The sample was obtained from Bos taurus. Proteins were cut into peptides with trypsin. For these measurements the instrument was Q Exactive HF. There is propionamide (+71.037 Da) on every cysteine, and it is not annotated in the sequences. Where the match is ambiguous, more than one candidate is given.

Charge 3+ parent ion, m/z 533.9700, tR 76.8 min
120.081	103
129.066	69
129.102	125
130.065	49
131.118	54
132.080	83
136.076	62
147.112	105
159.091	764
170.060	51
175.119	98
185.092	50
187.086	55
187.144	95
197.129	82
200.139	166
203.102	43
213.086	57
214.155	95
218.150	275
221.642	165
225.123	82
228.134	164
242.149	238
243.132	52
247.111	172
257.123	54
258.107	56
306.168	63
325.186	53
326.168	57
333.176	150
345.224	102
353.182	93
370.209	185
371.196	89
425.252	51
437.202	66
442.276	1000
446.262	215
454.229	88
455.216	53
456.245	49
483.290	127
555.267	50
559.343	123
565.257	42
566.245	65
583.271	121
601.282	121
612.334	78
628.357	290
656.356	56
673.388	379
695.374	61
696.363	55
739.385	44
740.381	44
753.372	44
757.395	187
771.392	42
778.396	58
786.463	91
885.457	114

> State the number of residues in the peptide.
Residues: 14.

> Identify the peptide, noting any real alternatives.
IQQIETTLNILDAK, probability 99%

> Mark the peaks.
y6 (673.388); y2 (218.150); b2 (242.149); y4 (446.262); b3 (370.209); y2-H2O (200.139); y3 (333.176); b4 (483.290); y1-H2O (129.102); y5 (559.343); y1 (147.112); a2 (214.155); b3-NH3 (353.182); y7 (786.463); b2-NH3 (225.123); b5 (612.334); b6-H2O (695.374); y6-NH3 (656.356); b6-NH3 (696.363); NILD internal (456.245)